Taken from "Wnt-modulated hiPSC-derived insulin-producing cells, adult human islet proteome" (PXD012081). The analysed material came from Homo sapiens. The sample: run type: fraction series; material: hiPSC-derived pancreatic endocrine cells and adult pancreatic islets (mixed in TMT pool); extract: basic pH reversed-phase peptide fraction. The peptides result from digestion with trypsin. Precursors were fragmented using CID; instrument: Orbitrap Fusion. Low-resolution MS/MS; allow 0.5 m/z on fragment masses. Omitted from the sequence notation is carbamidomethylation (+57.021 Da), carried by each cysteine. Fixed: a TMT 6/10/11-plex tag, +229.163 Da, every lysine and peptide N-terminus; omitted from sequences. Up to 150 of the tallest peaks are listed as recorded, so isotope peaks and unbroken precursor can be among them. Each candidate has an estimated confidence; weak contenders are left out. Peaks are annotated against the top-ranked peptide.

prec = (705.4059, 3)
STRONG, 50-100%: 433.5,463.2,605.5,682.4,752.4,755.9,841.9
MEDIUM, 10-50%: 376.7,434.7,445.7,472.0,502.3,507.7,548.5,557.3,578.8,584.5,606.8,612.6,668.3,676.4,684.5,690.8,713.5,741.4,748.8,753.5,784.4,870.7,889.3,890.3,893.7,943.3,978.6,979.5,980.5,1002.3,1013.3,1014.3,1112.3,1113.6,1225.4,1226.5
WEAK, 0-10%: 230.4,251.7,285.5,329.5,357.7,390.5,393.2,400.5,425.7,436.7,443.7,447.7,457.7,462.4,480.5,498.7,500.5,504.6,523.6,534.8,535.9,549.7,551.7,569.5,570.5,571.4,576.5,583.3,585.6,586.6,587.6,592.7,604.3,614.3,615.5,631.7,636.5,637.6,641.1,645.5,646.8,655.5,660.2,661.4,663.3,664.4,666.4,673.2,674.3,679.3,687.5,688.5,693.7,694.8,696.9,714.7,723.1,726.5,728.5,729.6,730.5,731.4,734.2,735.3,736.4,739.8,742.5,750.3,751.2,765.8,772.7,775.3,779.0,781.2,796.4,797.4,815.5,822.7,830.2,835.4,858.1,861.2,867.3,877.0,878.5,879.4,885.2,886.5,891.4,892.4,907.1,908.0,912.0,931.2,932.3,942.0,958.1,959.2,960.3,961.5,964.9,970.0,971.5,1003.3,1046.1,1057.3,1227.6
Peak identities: 682.4 b12++ | 605.5 y4+ | 841.9 b15++ | 752.4 y5+ | 433.5 y2+ | 889.3 y6+ | 507.7 b9++ | 784.4 b6+ | 753.5 y5+ iso1 | 557.3 b10++ | 472.0 b8++ | 890.3 y6+ iso1 | 893.7 y16++ | 584.5 b4+ | 376.7 y5++ | 1002.3 y7+ | 713.5 b5+ | 1003.3 y7+ iso1 | 714.7 b5+ iso1 | 585.6 b4+ iso1
Best candidate: VAAIEATGAVIHFGN[Deamidated]GK (98%)
Modifications: deamidation on N15 | Share of listed intensity explained: 37% | Backbone bonds with an ion: 11 of 16 | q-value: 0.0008 | Protein's organism: Homo sapiens | Residues the ladder does not order: A2-I4, T7-G8, G14-N15, G16-K17